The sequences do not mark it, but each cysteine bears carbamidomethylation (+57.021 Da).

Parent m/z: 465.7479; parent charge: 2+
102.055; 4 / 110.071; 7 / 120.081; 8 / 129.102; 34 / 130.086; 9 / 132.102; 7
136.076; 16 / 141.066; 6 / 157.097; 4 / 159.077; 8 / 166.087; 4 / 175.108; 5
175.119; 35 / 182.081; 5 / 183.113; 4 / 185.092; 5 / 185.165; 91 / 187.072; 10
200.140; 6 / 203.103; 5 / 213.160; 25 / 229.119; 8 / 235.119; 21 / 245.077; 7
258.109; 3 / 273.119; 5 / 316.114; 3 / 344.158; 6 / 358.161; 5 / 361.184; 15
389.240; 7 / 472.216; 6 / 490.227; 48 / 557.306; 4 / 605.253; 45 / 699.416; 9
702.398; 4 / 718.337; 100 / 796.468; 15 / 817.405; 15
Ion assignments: 175.119 y1 +R, 361.184 y3 +AD, 490.227 y4 +E, 605.253 y5 +D, 718.337 y6 +L, 817.405 y7 +V, 213.160 b2 +LV, 273.119 y2-NH3, 344.158 y3-NH3, 472.216 y4-H2O, 185.165 a2, 159.077 int. AD-CO, 187.072 int. AD, 229.119 int. LD, 245.077 int. DE, 316.114 int. DEA, 358.161 int. LDE, 102.055 immonium E
Plausible peptides:
1) LVLDEADR - 0.75
2) LVIDEADR - 0.15
3) IVLDEADR - 0.05
These differ only by I and L, which have the same mass.

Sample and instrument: The sample is from Caenorhabditis elegans. Conditions of this sample: strain: syp-4::ha(ie29); gfp::cosa-1(meIs8); genotype: HA-tagged SYP-4, GFP-tagged COSA-1; material: meiotic nuclei from germline; time: young adult (48 hours after L1); medium: peptone-enriched nematode growth medium with E. coli OP50; treatment: bait: anti-HA antibody (SYP-4::HA); extract: anti-HA immunoprecipitation, in-gel digestion. Digestion protease: chymotrypsin.